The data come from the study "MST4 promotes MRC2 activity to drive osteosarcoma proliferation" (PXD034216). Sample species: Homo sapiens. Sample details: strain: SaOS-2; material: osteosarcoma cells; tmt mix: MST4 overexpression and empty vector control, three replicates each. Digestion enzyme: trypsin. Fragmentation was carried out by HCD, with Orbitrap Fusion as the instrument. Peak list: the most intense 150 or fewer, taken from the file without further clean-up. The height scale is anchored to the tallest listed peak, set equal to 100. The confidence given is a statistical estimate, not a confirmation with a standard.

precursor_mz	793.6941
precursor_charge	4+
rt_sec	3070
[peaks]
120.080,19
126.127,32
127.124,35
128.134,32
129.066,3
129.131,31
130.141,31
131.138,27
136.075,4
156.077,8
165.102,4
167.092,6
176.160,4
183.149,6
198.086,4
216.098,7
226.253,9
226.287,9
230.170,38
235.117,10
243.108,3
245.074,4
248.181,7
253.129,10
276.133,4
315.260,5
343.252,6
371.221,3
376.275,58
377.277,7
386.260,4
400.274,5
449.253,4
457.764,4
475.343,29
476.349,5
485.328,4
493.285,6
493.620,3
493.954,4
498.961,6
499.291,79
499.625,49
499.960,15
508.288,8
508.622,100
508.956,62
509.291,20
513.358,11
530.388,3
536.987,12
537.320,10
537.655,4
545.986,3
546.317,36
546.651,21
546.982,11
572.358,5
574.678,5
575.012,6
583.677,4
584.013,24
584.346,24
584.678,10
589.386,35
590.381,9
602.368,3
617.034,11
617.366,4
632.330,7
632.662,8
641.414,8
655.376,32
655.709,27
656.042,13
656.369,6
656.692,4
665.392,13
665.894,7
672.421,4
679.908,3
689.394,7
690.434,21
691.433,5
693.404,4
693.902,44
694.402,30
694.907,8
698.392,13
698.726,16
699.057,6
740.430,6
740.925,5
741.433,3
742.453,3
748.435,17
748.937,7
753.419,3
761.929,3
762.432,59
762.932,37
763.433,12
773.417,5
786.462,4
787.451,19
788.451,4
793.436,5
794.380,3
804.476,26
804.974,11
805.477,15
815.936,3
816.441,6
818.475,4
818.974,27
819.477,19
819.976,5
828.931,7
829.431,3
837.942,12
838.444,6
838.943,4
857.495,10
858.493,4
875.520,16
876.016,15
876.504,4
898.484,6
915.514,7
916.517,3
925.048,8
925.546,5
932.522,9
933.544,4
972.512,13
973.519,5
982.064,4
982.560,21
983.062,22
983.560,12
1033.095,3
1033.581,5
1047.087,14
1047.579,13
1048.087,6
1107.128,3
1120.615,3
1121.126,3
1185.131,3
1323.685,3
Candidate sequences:
- (tmt)-LGIQTDDK(tmt)GHIIVDEFQNTNVK(tmt) - confident, 99%
Mods: a TMT 6/10/11-plex tag on the N-terminus, a TMT 6/10/11-plex tag on K8 and a TMT 6/10/11-plex tag on K22
Elemental formula: C132[13C]12H234N33[15N]3O43
Calculated mass: 3170.7544 Da
Precursor mass error: -2.2 ppm
Cleavages seen: 20 of 21
Source protein: Glutathione reductase, mitochondrial (GSR, P00390)
Location: 347-368
Observed mass: 3170.747 Da
Order not fixed by the main ion series: T5-D6
Peaks accounted for:
ion	m/z
y1	376.275
y2	475.343
y3	589.386
y4	690.434
y5	804.476
y9	1323.685
b1	343.252
b2	400.274
b3	513.358
b4	641.414
b6	857.495
b7	972.512
b8^2+	665.392
b9^2+	693.902
b10^2+	762.432
b10^3+	508.622
b11^2+	818.974
b11^3+	546.317
b12^2+	875.520
b12^3+	584.013
b13^2+	925.048
b13^3+	617.034
b14^2+	982.560
b14^3+	655.376
b15^2+	1047.087
b15^3+	698.392
b16^2+	1120.615
y3-17	572.358
y4-18	672.421
y5-18	786.462
y5-17	787.451
y6-17	915.514
y6-18^2+	457.764
y12-17^2+	816.441
b10-18^2+	753.419
a1	315.260
internal-NT-18	198.086
internal-NT	216.098
internal-QN	243.108
internal-DE	245.074
internal-FQ	276.133
Imm-F	120.080
intact tag	230.170
reporter	126.127
reporter	127.124
reporter	128.134
reporter	129.131
reporter	130.141
reporter	131.138
y1 iso1	377.277
y2 iso1	476.349
b10^3+ iso1	508.956
b10^3+ iso2	509.291
b11^3+ iso1	546.651
b11^3+ iso2	546.982
b12^3+ iso1	584.346
b12^3+ iso2	584.678
b13^3+ iso1	617.366
b14^3+ iso1	655.709
b14^3+ iso2	656.042
b8^2+ iso1	665.894
y4 iso1	691.433
b9^2+ iso1	694.402
b9^2+ iso2	694.907
b15^3+ iso1	698.726
b15^3+ iso2	699.057
b10^2+ iso1	762.932
b10^2+ iso2	763.433
y5-17 iso1	788.451
y5 iso1	805.477
b11^2+ iso1	819.477
b11^2+ iso2	819.976
b6 iso1	858.493
b12^2+ iso1	876.016
y6-17 iso1	916.517
b13^2+ iso1	925.546
b7 iso1	973.519
b14^2+ iso1	983.062
b14^2+ iso2	983.560
b16^2+ iso1	1121.126